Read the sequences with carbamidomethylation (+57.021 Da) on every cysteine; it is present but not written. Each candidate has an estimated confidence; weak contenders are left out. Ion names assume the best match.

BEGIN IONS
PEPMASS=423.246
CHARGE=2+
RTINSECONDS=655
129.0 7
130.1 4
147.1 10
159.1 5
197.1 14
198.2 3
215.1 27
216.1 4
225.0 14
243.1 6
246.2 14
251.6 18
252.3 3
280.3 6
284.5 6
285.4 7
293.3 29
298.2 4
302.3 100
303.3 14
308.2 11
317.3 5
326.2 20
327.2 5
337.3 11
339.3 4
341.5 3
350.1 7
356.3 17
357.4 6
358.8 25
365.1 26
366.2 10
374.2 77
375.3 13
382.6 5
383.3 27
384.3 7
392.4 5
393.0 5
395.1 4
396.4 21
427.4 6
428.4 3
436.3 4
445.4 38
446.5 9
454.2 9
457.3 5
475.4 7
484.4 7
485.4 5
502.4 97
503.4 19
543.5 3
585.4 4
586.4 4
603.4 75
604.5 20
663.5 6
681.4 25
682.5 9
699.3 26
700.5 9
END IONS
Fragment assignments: y6^2 = 302.3, y5 = 502.4, y3 = 374.2, y6 = 603.4, y4 = 445.4, b4-H2O = 383.3, b7 = 699.3, b7-H2O = 681.4, y7^2 = 358.8, b3-H2O = 326.2, y6+i = 604.5, y5+i = 503.4, y3-H2O = 356.3, y2 = 303.3, y3+i = 375.3, y1 = 147.1, b5-H2O = 454.2, b7-H2O+i = 682.5, y4+i = 446.5, b7+i = 700.5, b4-H2O+i = 384.3, b2 = 243.1, y6-H2O = 585.4
Leading candidate: ELTGAARK
Probability: 99%
Share of listed intensity explained: 66% | Protein match: Thrombospondin-1 (THBS1, P07996) | Location: 35-42 | Taxon: Homo sapiens | Precursor neutral mass: 844.477 Da | Specificity: one end was not made by the enzyme

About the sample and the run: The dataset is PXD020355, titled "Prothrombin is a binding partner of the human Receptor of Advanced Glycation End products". This sample is of Homo sapiens origin. Conditions of this sample: material: plasma; extract: pull-down eluate, SDS-PAGE gel band, trypsin and chymotrypsin in-gel digest; fraction: gel spot 35. Enzyme used for proteolysis: chymotrypsin. The peptide ions were fragmented by CID; the mass spectrometer was LTQ Orbitrap. Fragment masses are of low resolution, good to about 0.5 m/z.